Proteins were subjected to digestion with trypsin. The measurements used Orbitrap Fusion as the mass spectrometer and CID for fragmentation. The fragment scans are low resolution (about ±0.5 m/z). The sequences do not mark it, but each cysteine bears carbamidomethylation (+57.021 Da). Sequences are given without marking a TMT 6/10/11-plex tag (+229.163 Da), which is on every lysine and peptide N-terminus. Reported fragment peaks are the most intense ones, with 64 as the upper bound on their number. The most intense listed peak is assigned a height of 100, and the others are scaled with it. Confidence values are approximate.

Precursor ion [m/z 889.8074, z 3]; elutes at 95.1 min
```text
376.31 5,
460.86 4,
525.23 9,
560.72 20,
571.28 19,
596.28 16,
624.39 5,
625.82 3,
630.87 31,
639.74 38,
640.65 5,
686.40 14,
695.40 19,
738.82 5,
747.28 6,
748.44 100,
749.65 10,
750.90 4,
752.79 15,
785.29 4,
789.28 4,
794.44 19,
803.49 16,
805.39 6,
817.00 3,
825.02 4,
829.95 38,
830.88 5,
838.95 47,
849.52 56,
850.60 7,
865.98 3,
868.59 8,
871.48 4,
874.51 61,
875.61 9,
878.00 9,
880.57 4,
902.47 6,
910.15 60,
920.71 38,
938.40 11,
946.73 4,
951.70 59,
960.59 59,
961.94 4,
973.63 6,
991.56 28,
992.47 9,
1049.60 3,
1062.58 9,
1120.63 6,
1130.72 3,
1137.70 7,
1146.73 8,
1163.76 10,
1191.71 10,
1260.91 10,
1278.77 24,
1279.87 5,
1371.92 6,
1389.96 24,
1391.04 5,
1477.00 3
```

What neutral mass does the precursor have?
Applying (m/z − 1.00728) × 3 yields 2666.400 Da.

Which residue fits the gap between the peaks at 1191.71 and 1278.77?
The separation is 87.06, consistent with serine (S) at residue mass 87.03.

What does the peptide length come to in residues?
The peptide is 21 residues long.

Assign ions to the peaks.
376.31 is y1 | 525.23 is b7++ | 560.72 is b8++ | 571.28 is b3 | 596.28 is b9++ | 630.87 is b10-H2O++ | 639.74 is b10++ | 686.40 is y11-H2O++ | 695.40 is y11++ | 748.44 is y4 | 752.79 is b12++ | 794.44 is b13-H2O++ | 803.49 is b13++ | 805.39 is b5 | 829.95 is b14-H2O++ | 838.95 is b14++ | 849.52 is y5 | 850.60 is y5 M+1 | 874.51 is y15++ or b15++ | 910.15 is b16++ | 920.71 is y6 | 951.70 is b17-H2O++ | 960.59 is b17++ | 973.63 is y7-H2O | 991.56 is y7 | 992.47 is y7 M+1 | 1049.60 is b7 | 1062.58 is y8 | 1120.63 is b8 | 1137.70 is b20-H2O++ | 1146.73 is b20++ or y9-NH3 | 1163.76 is y9 | 1191.71 is b9 | 1278.77 is b10 | 1279.87 is b10 M+1 | 1371.92 is y11-H2O | 1389.96 is y11 | 1391.04 is y11 M+1 | 1477.00 is y12

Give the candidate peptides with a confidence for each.
EIVPHDEAASPETAAATPFQK (prob. 99%)

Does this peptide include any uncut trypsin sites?
No site was missed.

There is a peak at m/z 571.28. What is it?
The peak at m/z 571.28 belongs to b3, i.e. the first 3 residues (EIV), charge 1+.

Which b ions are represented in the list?
b3, b5, b7, b8, b9, b10, b12, b13, b14, b16 and b17.

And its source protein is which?
Auxin transport protein BIG (PAPYR_8636, A0ABQ8UE97), residues 671 to 691.